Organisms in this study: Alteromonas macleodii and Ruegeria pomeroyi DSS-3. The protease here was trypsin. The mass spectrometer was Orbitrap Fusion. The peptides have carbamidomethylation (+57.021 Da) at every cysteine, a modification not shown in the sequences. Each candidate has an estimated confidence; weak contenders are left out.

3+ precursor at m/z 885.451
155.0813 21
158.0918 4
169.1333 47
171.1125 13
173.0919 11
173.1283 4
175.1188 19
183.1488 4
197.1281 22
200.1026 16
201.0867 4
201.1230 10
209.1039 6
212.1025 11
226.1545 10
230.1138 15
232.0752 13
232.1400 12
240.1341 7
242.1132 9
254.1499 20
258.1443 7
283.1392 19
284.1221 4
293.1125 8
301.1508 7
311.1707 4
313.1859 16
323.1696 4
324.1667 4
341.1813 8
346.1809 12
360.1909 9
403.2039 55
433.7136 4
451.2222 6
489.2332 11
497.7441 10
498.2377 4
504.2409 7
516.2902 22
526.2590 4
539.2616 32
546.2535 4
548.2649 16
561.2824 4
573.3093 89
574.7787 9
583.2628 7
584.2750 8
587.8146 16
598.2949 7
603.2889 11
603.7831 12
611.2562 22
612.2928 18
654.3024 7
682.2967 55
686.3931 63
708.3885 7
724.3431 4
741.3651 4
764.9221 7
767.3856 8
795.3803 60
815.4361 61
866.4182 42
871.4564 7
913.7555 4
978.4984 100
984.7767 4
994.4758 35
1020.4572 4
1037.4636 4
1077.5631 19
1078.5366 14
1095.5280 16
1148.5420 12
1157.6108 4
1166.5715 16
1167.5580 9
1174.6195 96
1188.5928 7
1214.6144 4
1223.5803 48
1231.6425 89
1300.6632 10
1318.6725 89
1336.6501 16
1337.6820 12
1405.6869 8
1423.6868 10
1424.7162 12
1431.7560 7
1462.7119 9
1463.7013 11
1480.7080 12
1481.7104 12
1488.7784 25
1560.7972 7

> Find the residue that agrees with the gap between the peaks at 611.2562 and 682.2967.
The match is alanine (A): gap 71.0405, residue mass 71.0371.

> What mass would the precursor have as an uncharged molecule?
First m/z − 1.00728, then × 3: 2653.331 Da.

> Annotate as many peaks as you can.
175.1188: y1 +R
232.1400: y2 +G
346.1809: y3 +N
403.2039: y4 +G
516.2902: y5 +L
573.3093: y6 +G
686.3931: y7 +L
815.4361: y8 +E
978.4984: y9 +Y
1077.5631: y10 +V
1174.6195: y11 +P
587.8146: y11 2+
1231.6425: y12 +G
1318.6725: y13 +S
1431.7560: y14 +L
1488.7784: y15 +G
232.0752: b2 +AC
611.2562: b5 +LEH
682.2967: b6 +A
795.3803: b7 +I
866.4182: b8 +A
433.7136: b8 2+
994.4758: b9 +Q
497.7441: b9 2+
1095.5280: b10 +T
548.2649: b10 2+
1223.5803: b12 +AG
612.2928: b12 2+
1423.6868: b14 +LS
1480.7080: b15 +G
158.0918: y1-NH3
1214.6144: y12-NH3
1300.6632: y13-H2O
489.2332: b9-NH3 2+
539.2616: b10-H2O 2+
1148.5420: b11-H2O
574.7787: b11-H2O 2+
603.2889: b12-H2O 2+
603.7831: b12-NH3 2+
1405.6869: b14-H2O
1462.7119: b15-H2O
1463.7013: b15-NH3
583.2628: a5
654.3024: a6
767.3856: a7
155.0813: int GP
169.1333: int PV-CO
171.1125: int GL
173.0919: int TA
173.1283: int LS-CO
197.1281: int PV
200.1026: int AQ
201.1230: int LS
209.1039: int HA
212.1025: int QT-H2O
230.1138: int QT
240.1341: int GLS-H2O
242.1132: int SGP
254.1499: int GPV
258.1443: int GLS
283.1392: int AQT-H2O
293.1125: int YE
301.1508: int AQT
313.1859: int IAQ
341.1813: int SGPV
360.1909: int PVY
1481.7104: b15 13C

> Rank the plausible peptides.
ACLEHAIAQTAGLSGPVYELGLGNGR
Conf.: almost certain